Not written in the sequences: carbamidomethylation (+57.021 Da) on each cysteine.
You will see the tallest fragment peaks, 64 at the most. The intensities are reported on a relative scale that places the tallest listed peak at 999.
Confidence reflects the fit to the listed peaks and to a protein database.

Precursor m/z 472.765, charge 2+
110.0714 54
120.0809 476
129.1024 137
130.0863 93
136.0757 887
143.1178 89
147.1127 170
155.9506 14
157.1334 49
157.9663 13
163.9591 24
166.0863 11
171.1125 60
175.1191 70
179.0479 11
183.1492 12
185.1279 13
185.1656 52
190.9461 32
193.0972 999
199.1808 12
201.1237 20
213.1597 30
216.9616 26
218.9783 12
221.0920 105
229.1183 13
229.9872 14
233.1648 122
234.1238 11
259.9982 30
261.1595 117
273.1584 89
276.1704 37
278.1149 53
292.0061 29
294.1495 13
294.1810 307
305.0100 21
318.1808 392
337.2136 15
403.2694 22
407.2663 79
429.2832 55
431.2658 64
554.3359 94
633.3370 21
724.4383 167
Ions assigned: 147.1127 = y1 +K, 294.1810 = y2 +F, 407.2663 = y3 +I, 554.3359 = y4 +F, 724.4383 = y6 +GI, 221.0920 = b2 +GY, 278.1149 = b3 +G, 129.1024 = y1-H2O, 130.0863 = y1-NH3, 276.1704 = y2-H2O, 633.3370 = b6-H2O, 193.0972 = a2, 143.1178 = internal-GI-CO, 171.1125 = internal-GI, 233.1648 = internal-IF-CO, 261.1595 = internal-IF, 318.1808 = internal-GIF, 431.2658 = internal-GIFI, 120.0809 = immonium F, 136.0757 = immonium Y
Ranked matches:
1. GYGIFIFK: 0.99
Calculated mass: 943.5167 Da | Measured neutral mass: 943.515 Da | Order not fixed by the main ion series: G1-Y2

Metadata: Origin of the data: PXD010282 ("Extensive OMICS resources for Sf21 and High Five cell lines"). The study covers Spodoptera frugiperda and Trichoplusia ni. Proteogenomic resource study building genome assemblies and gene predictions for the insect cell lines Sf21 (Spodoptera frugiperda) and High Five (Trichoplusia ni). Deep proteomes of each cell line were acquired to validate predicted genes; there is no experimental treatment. Experimental condition: strain: Sf21; material: cells; extract: tryptic peptides, high pH reversed-phase prefractionated; method: MaxQuant Andromeda peak list, HCD FTMS. Peptides were produced with trypsin as the protease. Fragment peaks have been charge-reduced to 1+ wherever their charge could be determined.